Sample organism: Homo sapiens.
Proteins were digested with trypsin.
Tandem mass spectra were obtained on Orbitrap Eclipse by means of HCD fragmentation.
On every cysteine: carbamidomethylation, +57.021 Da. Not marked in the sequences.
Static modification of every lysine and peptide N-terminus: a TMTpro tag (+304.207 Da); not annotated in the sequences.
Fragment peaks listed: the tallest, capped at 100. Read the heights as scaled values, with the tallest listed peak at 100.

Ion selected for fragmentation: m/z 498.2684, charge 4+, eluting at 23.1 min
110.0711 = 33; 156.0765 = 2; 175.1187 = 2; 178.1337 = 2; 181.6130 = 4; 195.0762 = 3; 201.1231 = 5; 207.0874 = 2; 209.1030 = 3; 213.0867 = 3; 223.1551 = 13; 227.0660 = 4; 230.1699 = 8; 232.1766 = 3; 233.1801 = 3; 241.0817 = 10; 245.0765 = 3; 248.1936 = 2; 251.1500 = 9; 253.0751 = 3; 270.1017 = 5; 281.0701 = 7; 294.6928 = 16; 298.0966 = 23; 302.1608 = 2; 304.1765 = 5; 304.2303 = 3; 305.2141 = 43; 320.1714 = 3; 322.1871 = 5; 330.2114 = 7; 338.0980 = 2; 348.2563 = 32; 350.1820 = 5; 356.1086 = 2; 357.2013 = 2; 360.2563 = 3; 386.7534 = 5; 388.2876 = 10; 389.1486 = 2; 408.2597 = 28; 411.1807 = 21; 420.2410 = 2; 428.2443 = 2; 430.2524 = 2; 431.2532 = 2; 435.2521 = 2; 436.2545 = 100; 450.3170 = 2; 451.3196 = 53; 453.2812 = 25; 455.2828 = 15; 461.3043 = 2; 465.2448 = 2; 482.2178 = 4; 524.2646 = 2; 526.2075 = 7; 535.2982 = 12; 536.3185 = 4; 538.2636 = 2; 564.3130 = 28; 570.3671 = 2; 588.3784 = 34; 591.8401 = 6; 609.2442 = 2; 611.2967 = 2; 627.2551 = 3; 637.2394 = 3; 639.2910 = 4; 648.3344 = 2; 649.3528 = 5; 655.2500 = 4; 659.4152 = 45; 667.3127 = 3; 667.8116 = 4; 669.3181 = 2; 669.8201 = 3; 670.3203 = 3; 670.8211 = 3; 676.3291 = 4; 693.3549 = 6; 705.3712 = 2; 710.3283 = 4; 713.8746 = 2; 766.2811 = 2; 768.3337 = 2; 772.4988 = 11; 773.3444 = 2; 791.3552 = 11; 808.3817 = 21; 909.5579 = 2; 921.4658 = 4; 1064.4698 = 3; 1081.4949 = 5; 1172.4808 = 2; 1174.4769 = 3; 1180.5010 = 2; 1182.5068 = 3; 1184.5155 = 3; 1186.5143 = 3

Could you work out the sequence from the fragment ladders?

With a charge of 4+, the precursor at m/z 498.2684 amounts to 1989.044 Da as a neutral molecule.

Take water plus a proton (19.018) as the start and read the y series from the C-terminus:
y1 451.3196: +432.3018 = K(+304.21)
y2 588.3784: +137.0588 = H
y3 659.4152: +71.0368 = A
y4 772.4988: +113.0836 = L/I
y5 909.5579: +137.0591 = H
Step from the final y ion to the whole peptide (MH+): 1080.49 = residues not identified by this step

Take a proton (1.007) as the start and read the b series from the N-terminus:
b1 436.2545: +435.2472 = M with the terminal +304.21
b2 564.3130: +128.0585 = Q
b3 693.3549: +129.0419 = E
b4 808.3817: +115.0268 = D
b5 921.4658: +113.0841 = L/I
b6 1081.4949: +160.0291 = C(+57.02)

The peptide that matches is MQEDLCHIAHK, with a calculated mass of 1989.042 Da. Telling L from I takes more than these masses.

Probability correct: 0.99
Peak assignments: 110.07 -> H immonium; 209.10 -> internal-AH; 223.16 -> internal-HI-CO; 227.07 -> internal-ED-H2O; 245.08 -> internal-ED; 251.15 -> internal-HI; 270.10 -> internal-CH-CO; 294.69 -> y2^2+; 298.10 -> internal-CH; 305.21 -> whole tag; 322.19 -> internal-HIA; 330.21 -> y3^2+; 357.20 -> y6^3+; 386.75 -> y4^2+; 389.15 -> internal-DLC; 408.26 -> a1; 411.18 -> internal-LCH; 436.25 -> b1; 451.32 -> y1; 455.28 -> y5^2+; 482.22 -> internal-CHIA; 524.26 -> internal-LCHI; 526.21 -> internal-DLCH; 535.30 -> y6^2+; 536.32 -> a2; 564.31 -> b2; 570.37 -> y2-H2O; 588.38 -> y2; 591.84 -> y7^2+; 649.35 -> y8^2+; 659.42 -> y3; 676.33 -> b3-NH3; 693.35 -> b3; 713.87 -> y9^2+; 772.50 -> y4; 791.36 -> b4-NH3; 808.38 -> b4; 909.56 -> y5; 921.47 -> b5; 1064.47 -> b6-NH3; 1081.49 -> b6